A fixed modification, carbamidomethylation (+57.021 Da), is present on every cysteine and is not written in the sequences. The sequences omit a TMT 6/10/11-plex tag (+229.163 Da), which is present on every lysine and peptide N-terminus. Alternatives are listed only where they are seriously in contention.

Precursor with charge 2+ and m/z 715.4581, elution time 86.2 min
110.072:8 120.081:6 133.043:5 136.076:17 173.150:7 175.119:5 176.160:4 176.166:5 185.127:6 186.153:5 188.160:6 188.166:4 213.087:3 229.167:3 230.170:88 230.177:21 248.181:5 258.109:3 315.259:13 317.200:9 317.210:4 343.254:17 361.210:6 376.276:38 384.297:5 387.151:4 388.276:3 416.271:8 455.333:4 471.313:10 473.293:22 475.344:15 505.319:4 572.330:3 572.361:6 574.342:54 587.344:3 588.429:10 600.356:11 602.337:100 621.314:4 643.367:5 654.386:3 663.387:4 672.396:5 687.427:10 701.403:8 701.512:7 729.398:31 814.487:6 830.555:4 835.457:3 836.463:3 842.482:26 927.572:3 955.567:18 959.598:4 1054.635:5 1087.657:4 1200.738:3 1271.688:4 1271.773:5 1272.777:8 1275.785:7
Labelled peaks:
* 376.276 = y1
* 475.344 = y2
* 588.429 = y3
* 701.512 = y4
* 830.555 = y5
* 959.598 = y6
* 1087.657 = y7
* 343.254 = b1
* 471.313 = b2
* 600.356 = b3
* 729.398 = b4
* 842.482 = b5
* 955.567 = b6
* 1054.635 = b7
* 315.259 = a1
* 572.361 = a3
* 701.403 = a4
* 814.487 = a5
* 927.572 = a6
* 387.151 = int. QEE
* 230.170 = cleaved tag
Best hit: LQEELLVK
Est. probability: 99%
PTMs: only the fixed ones
Chemical formula: C60[13C]8H118N12[15N]2O18
Theoretical neutral mass: 1428.8958 Da
Intensity explained: 45%
From protein: A-kinase anchor protein 9 (AKAP9, Q99996)
Location: 2715-2722
Taxon: Homo sapiens
Observed mass: 1428.902 Da
Residues the ladder does not order: none

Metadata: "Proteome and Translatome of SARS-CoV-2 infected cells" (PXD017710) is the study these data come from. organism=Homo sapiens. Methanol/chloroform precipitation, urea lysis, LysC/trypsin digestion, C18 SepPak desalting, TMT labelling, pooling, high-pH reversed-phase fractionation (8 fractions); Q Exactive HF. Sample details: run type: fraction series; material: cells; fraction: 4. The enzyme used for digestion was trypsin. Run on Q Exactive HF, fragmented with HCD.